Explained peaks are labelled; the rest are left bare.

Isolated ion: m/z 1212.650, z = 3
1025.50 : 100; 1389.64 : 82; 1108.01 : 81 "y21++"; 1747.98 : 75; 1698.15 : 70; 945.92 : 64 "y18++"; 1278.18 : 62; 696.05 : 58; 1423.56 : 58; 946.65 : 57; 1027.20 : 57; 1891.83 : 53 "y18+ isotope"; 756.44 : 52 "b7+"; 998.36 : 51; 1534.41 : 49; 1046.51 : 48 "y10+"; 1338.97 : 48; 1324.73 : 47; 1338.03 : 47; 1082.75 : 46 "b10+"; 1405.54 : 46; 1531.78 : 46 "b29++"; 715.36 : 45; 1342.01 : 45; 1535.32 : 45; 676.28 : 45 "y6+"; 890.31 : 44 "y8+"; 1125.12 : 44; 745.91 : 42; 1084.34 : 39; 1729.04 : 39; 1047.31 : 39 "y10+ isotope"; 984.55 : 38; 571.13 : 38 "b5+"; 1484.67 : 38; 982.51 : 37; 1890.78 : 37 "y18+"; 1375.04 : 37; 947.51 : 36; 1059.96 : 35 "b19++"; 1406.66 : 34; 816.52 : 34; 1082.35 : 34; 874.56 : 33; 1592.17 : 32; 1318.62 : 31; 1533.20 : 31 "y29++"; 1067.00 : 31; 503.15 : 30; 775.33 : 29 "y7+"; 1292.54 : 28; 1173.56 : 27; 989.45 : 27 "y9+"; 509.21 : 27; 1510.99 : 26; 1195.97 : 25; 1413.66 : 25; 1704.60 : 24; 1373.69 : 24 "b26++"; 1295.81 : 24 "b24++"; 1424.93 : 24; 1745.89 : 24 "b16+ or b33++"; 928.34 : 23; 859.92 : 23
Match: ITLQN(deam)GKLNVPENPIIPYIEGDGIGVDVTPAM(ox)LK (70%); or ITLQ(deam)NGKLNVPENPIIPYIEGDGIGVDVTPAM(ox)LK (10%); or ITLQNGKLNVPEN(deam)PIIPYIEGDGIGVDVTPAM(ox)LK (5%); or another sequence or form (15%)
The doubt is over which residue is modified.
Protein: Isocitrate dehydrogenase [NADP] (icd, P08200)
Organism: Escherichia coli

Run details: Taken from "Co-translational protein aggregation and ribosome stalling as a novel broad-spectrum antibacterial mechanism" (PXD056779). The sample originates from Escherichia coli. Sample conditions: material: cells. Digest: trypsin. Mass spectrometer: LTQ Orbitrap Elite. The fragment scans are low resolution (about ±0.5 m/z).